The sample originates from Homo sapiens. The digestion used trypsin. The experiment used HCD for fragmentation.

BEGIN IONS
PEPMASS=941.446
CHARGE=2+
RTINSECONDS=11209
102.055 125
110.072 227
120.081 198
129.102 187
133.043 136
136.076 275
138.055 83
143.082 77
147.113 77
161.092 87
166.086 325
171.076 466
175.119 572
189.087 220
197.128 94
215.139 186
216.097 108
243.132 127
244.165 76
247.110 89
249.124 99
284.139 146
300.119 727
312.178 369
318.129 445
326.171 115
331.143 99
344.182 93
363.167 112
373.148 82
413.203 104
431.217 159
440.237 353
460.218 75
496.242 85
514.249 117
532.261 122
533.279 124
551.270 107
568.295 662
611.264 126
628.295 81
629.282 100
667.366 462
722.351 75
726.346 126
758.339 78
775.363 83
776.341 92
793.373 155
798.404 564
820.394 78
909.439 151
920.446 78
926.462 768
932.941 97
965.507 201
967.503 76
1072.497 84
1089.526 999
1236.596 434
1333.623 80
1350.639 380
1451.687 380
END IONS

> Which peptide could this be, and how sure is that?
STELTNFYQMVQQHR
Confidence: 99%

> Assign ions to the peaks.
175.12	y1
312.18	y2
440.24	y3
568.30	y4
667.37	y5
798.40	y6
926.46	y7
1089.53	y8
1236.60	y9
1350.64	y10
1451.69	y11
726.35	y11++
189.09	b2
318.13	b3
431.22	b4
532.26	b5
793.37	b7
551.27	y4-NH3
909.44	y7-NH3
1072.50	y8-NH3
1333.62	y10-NH3
171.08	b2-H2O
300.12	b3-H2O
413.20	b4-H2O
514.25	b5-H2O
628.30	b6-H2O
629.28	b6-NH3
775.36	b7-H2O
776.34	b7-NH3
161.09	a2
932.94	parent-NH3++
197.13	int(LT-H2O)
215.14	int(LT)
216.10	int(TN)
243.13	int(EL)
326.17	int(TEL-H2O)
344.18	int(TEL)
363.17	int(TNF)
102.06	immonium E
110.07	immonium H
120.08	immonium F
136.08	immonium Y

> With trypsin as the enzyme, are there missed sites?
None present.

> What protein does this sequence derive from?
Ciliary microtubule inner protein 2C (CIMIP2C, A6NJV1), residues 108 to 122.

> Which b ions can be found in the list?
b2, b3, b4, b5 and b7.